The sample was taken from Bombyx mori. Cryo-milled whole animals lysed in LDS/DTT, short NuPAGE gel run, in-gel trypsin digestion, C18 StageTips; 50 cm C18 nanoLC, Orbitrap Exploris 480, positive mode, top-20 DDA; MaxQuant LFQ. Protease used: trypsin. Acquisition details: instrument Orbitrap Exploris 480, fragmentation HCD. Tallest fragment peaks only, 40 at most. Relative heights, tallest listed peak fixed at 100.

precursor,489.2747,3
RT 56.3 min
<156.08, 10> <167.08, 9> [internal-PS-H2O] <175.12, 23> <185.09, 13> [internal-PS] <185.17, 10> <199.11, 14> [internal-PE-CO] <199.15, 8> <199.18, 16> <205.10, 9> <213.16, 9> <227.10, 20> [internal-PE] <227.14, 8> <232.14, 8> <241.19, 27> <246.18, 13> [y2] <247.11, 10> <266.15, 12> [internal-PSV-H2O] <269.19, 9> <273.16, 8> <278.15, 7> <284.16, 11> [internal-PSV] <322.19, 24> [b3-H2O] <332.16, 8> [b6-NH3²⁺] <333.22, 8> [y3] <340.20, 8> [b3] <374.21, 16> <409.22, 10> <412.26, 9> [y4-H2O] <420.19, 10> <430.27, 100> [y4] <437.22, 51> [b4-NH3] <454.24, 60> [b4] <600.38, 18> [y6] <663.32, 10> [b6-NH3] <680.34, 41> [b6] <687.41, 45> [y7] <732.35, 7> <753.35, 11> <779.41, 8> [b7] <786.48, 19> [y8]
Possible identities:
- (+26.02)-KGQNPEVSGIPSVK, probability 85%
Mods: an acetaldehyde adduct on the N-terminus; Calculated mass: 1464.7936 Da; Mass error: +5.9 ppm; Intensity explained: 70%; Bond coverage: 8 of 13; Measured neutral mass: 1464.802 Da; Residues the ladder does not order: K1-Q3, P5-E6, G9-I10, V13-K14